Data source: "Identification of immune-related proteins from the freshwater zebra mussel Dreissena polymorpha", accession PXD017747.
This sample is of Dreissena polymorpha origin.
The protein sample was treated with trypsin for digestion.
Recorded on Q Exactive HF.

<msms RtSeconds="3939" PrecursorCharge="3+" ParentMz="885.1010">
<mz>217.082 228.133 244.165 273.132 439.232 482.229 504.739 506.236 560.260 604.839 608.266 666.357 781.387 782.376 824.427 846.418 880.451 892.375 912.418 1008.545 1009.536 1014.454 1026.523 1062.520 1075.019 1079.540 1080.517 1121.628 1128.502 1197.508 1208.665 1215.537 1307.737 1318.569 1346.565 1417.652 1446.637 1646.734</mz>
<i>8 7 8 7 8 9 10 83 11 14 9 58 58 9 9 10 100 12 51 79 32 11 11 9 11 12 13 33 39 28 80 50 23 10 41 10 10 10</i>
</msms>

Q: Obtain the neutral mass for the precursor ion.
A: 2652.281 Da [(m/z − 1.00728) × 3].

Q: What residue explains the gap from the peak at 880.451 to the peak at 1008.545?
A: The residue mass of lysine (K) is 128.095, which matches the gap of 128.094.

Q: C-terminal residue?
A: Arginine (R)

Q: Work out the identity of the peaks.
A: 439.23 y3; 666.36 y5; 781.39 y6; 880.45 y7; 1008.55 y8; 1121.63 y9; 1208.67 y10; 604.84 y10++; 1307.74 y11; 506.24 b4; 912.42 b8; 1128.50 b10; 1215.54 b11; 608.27 b11++; 1346.57 b12; 1197.51 b11-H2O; 1318.57 a12; 217.08 int(DT); 228.13 int(NL)

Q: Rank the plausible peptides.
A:
1. [+42.0106]-SYGRPPPDTDSMVSLKVDNLTYR (99%)

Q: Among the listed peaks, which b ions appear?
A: b4, b8, b10, b11 and b12.

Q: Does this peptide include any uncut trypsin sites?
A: The enzyme failed to cut after K16, giving a count of 1.

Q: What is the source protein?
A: Serine/arginine-rich splicing factor 2 (DPMN_025243, A0A9D4RD56), residues 2 to 24.

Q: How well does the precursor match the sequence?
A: Since the calculated m/z is 885.1024, the error works out to -1.6 ppm.